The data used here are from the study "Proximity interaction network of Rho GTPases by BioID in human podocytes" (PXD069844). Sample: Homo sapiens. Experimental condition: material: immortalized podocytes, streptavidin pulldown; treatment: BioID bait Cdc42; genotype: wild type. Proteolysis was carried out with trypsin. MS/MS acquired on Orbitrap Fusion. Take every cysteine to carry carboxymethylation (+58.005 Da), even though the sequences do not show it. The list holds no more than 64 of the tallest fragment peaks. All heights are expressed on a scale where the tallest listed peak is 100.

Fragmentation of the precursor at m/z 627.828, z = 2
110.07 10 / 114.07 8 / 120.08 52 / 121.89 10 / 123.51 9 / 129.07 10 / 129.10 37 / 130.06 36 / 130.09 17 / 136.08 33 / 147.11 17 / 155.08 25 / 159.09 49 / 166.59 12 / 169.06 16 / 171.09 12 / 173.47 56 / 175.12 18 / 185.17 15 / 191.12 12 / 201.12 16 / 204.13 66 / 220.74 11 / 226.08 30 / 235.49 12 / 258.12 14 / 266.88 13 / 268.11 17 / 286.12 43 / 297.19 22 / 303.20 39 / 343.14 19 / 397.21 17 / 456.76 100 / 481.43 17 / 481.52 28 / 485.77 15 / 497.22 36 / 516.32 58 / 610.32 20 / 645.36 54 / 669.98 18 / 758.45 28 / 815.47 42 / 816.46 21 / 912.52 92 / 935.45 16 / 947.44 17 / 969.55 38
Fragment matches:
  129.10 y1-H2O
  130.09 y1-NH3
  147.11 y1
  155.08 int. GP
  159.09 W immonium
  204.13 y2
  258.12 a2
  268.11 b2-H2O
  286.12 b2
  303.20 y3
  343.14 b3
  397.21 int. PGLE
  456.76 y10²⁺
  497.22 b5
  516.32 y6
  645.36 y7
  758.45 y8
  815.47 y9
  912.52 y10
  969.55 y11
Potential peptides:
1. (fo)-AWGPGLEGGVVGK (strong, 85%)
Calculated monoisotopic mass: 1253.6404 Da; Explained intensity: 59%; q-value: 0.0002; Organism: Homo sapiens; Stretches of unproven order: A1-W2, G8-V10